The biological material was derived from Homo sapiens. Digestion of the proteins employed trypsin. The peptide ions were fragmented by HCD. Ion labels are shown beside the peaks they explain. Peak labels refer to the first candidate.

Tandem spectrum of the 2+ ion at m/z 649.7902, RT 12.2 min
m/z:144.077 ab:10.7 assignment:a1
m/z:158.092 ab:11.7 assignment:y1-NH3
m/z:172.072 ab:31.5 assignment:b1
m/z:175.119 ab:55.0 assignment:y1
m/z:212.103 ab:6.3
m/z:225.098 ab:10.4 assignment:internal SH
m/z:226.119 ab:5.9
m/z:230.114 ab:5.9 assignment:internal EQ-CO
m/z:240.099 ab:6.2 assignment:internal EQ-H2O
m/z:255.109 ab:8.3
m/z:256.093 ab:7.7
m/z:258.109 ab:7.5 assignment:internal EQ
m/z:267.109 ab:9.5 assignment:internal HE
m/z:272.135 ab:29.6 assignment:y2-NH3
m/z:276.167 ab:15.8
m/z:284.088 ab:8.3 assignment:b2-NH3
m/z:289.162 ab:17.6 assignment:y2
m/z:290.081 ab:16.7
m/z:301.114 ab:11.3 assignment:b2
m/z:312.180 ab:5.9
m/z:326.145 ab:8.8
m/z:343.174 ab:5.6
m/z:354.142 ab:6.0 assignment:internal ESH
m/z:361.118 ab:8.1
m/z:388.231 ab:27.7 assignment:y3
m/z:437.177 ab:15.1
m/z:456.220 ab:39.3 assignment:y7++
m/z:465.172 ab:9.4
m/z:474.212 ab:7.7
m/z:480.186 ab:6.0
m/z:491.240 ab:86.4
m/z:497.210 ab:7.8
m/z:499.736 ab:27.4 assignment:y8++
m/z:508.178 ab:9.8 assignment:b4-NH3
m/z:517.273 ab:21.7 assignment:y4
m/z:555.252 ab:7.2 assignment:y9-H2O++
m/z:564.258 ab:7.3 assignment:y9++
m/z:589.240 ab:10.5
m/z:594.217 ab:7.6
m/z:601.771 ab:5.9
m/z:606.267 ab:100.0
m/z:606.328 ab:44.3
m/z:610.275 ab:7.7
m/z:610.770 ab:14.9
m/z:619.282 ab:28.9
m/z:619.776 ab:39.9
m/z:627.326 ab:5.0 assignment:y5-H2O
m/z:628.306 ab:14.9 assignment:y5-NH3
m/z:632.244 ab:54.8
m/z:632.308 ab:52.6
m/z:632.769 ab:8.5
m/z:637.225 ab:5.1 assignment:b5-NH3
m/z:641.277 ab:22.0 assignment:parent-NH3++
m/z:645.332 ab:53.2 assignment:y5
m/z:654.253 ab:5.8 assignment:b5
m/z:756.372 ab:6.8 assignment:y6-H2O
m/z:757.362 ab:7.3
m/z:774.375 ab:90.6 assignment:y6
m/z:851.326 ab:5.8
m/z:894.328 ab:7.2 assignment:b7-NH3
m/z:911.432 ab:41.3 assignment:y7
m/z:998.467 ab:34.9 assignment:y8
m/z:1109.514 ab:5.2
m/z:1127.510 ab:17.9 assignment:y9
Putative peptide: (+43.01)-QESHEQEVNR, probability 0.99
Chemical formula: C50H79N19O22 | Error: +0.9 ppm | Explained intensity: 52% | Protein: Apolipoprotein B receptor (APOBR, Q0VD83) | Protein positions: 160-169 | Protein's organism: Homo sapiens | Neutral mass: 1297.566 Da